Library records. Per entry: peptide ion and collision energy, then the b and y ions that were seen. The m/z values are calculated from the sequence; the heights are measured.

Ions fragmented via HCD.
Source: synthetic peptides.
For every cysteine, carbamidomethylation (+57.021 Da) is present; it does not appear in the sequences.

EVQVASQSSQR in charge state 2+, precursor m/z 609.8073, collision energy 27
175.12	5 y1
229.12	9 b2
357.18	34 b3
456.25	14 b4
477.24	22 y4
495.75	9 y9(2+)
527.28	7 b5
605.30	23 y5
692.33	73 y6
763.37	100 y7
862.44	48 y8
990.50	17 y9

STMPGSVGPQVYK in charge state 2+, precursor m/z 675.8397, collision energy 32
147.11	10 y1
189.09	23 b2
310.18	20 y2
409.24	7 y3
516.28	100 y10(2+)
537.30	1 y4
581.80	11 y11(2+)
634.36	19 y5
691.38	52 y6
790.45	15 y7
877.48	18 y8
934.50	37 y9
1031.55	94 y10
1162.59	4 y11

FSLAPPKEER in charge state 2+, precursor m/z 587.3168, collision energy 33
175.12	13 y1
235.11	16 b2
304.16	11 y2
329.68	6 y5(2+)
348.19	14 b3
378.21	63 y6(2+)
413.72	10 y7(2+)
419.23	5 b4
433.20	3 y3
470.27	5 y8(2+)
513.78	7 y9(2+)
516.28	1 b5
561.30	2 y4
658.35	20 y5
755.40	100 y6
826.44	23 y7
870.47	2 b8
939.53	9 y8
999.51	1 b9
1026.56	5 y9

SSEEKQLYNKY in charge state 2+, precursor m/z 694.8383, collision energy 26
175.07	27 b2
182.08	22 y1
304.11	25 b3
310.18	80 y2
424.22	65 y3
433.16	32 b4
543.28	20 y8(2+)
561.25	20 b5
587.28	60 y4
604.30	60 b10(2+)
607.81	43 y9(2+)
651.32	30 y10(2+)
689.31	50 b6
700.37	30 y5
802.39	98 b7
828.43	40 y6
956.52	38 y7
965.46	92 b8
1079.50	100 b9
1085.56	25 y8
1214.61	15 y9

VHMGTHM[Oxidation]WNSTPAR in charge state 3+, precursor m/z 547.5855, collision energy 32
175.12	43 y1
237.13	100 b2
246.16	5 y2
332.16	20 b6(2+)
343.21	32 y3
368.18	14 b3
405.67	18 b7(2+)
416.21	4 y7(2+)
444.26	12 y4
489.73	4 y8(2+)
526.24	36 b5
531.29	35 y5
555.73	5 b9(2+)
558.26	20 y9(2+)
608.78	5 y10(2+)
637.29	21 y11(2+)
645.33	54 y6
663.30	9 b6
702.81	75 y12(2+)
771.34	13 y13(2+)
810.34	6 b7
831.41	51 y7
978.45	12 y8

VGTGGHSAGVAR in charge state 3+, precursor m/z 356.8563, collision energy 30
157.10	18 b2
175.12	23 y1
246.16	8 y2
349.19	31 y7(2+)
377.70	8 y8(2+)
402.25	32 y4
406.21	33 y9(2+)
447.73	13 b11(2+)
456.74	23 y10(2+)
473.28	49 y5
485.25	42 y11(2+)
560.32	100 y6
697.37	16 y7
754.40	11 y8
811.42	16 y9

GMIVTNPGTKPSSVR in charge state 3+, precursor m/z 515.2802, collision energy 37
175.12	14 y1
189.07	22 b2
273.16	2 y5(2+)
274.19	2 y2
302.15	10 b3
361.22	1 y3
416.24	5 y8(2+)
448.25	3 y4
464.76	100 y9(2+)
521.79	19 y10(2+)
545.30	63 y5
572.31	22 y11(2+)
621.84	18 y12(2+)
673.40	14 y6
678.39	3 y13(2+)
774.45	11 y7
831.47	17 y8
928.52	59 y9
1042.56	8 y10
1143.61	7 y11

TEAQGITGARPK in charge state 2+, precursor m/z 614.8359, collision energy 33
147.11	2 y1
231.10	84 b2
244.17	13 y2
302.13	30 b3
315.19	1 y6(2+)
400.27	5 y3
430.19	9 b4
464.27	13 y9(2+)
471.30	5 y4
487.21	10 b5
493.26	1 b10(2+)
499.79	44 y10(2+)
528.33	35 y5
564.31	8 y11(2+)
600.30	4 b6
629.37	100 y6
701.35	1 b7
742.46	20 y7
799.48	98 y8
927.54	27 y9
985.51	7 b10
998.57	37 y10

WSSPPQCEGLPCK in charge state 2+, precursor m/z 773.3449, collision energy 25
147.11	2 y1
274.12	4 b2
307.14	2 y2
361.15	3 b3
404.20	29 y3
517.28	1 y4
544.75	5 y9(2+)
574.30	4 y5
593.27	100 y10(2+)
636.79	33 y11(2+)
680.31	1 y12(2+)
703.34	2 y6
863.38	4 y7
972.39	1 b8
991.43	2 y8
1088.49	12 y9
1142.49	7 b10
1185.54	18 y10
1272.57	8 y11
1359.60	4 y12